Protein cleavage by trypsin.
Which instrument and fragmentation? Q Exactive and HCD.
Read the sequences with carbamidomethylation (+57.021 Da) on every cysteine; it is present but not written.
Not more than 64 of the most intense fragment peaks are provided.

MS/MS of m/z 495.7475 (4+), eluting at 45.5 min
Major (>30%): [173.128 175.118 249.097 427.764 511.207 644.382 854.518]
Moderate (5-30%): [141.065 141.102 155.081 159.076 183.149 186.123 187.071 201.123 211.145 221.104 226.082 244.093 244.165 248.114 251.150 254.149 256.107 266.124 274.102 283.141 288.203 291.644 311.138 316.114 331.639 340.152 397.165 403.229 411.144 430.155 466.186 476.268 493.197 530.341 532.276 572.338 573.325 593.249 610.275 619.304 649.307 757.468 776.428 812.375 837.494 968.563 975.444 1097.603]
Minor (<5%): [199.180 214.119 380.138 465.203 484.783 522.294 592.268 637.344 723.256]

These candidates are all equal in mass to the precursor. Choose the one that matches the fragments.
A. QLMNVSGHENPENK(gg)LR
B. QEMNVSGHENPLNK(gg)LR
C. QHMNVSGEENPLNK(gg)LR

C, QHMNVSGEENPLNK(gg)LR.

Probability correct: 0.99
Peak assignments: 159.08 -> int GE-CO, 175.12 -> y1, 183.15 -> int PL-CO, 186.12 -> int NV-CO, 187.07 -> int GE, 211.15 -> int PL, 214.12 -> int NV, 226.08 -> int EN-H2O, 244.09 -> int EN, 248.11 -> b2-H2O, 249.10 -> b2-NH3, 256.11 -> b4(2+), 266.12 -> b2, 274.10 -> int SGE, 288.20 -> y2, 316.11 -> int GEE, 340.15 -> b6-H2O(2+), 380.14 -> b3-NH3, 397.17 -> b3, 427.76 -> y6(2+), 430.16 -> int GEEN, 476.27 -> y7-NH3(2+), 484.78 -> y7(2+), 493.20 -> b4-H2O, 511.21 -> b4, 530.34 -> y3, 592.27 -> b5-H2O, 593.25 -> b5-NH3, 610.28 -> b5, 644.38 -> y4, 757.47 -> y5, 837.49 -> y6-NH3, 854.52 -> y6, 968.56 -> y7, 1097.60 -> y8